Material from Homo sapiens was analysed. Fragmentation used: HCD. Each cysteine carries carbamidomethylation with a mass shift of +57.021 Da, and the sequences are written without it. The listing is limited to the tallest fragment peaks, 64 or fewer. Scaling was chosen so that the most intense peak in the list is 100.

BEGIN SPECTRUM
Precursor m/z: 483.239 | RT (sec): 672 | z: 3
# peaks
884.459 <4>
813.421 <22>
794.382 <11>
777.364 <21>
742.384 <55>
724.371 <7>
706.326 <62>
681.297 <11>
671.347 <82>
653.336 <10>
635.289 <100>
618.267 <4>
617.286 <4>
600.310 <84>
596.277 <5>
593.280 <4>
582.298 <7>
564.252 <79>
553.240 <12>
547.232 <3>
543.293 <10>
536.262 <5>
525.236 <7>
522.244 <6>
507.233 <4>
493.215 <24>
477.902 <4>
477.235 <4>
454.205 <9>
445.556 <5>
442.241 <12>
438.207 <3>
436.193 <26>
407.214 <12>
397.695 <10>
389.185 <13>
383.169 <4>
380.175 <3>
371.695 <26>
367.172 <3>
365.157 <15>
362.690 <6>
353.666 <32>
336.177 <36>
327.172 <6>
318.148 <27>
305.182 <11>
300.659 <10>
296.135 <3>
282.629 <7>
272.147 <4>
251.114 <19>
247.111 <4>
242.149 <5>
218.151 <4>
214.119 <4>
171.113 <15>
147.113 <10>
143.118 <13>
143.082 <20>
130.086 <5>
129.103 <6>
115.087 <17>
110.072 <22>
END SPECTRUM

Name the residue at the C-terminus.
Lysine, written K.

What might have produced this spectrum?
[Acetyl]-AHNAGAAAAAGTHSAK
Estimated probability: 0.99

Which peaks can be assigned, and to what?
110.072 immonium H | 115.087 internal AA-28 | 129.103 y1-18 | 130.086 y1-17 | 143.082 internal AA | 147.113 y1 | 214.119 internal AAA | 218.151 y2 | 247.111 b5(2+) | 251.114 b2 | 272.147 y5(2+) | 282.629 b6(2+) | 296.135 internal GTH | 300.659 y6(2+) | 305.182 y3 | 318.148 b7(2+) | 327.172 y7-18(2+) | 336.177 y7(2+) | 353.666 b8(2+) | 362.690 y8-18(2+) | 365.157 b3 | 367.172 internal AGTH | 371.695 y8(2+) | 383.169 internal GTHS | 389.185 b9(2+) | 407.214 y9(2+) | 436.193 b4 | 442.241 y4 | 445.556 y15(3+) | 477.235 parent-18(3+) | 493.215 b5 | 543.293 y5 | 564.252 b6 | 582.298 y6-18 | 600.310 y6 | 618.267 b7-17 | 635.289 b7 | 653.336 y7-18 | 671.347 y7 | 706.326 b8 | 724.371 y8-18 | 742.384 y8 | 777.364 b9 | 813.421 y9 | 884.459 y10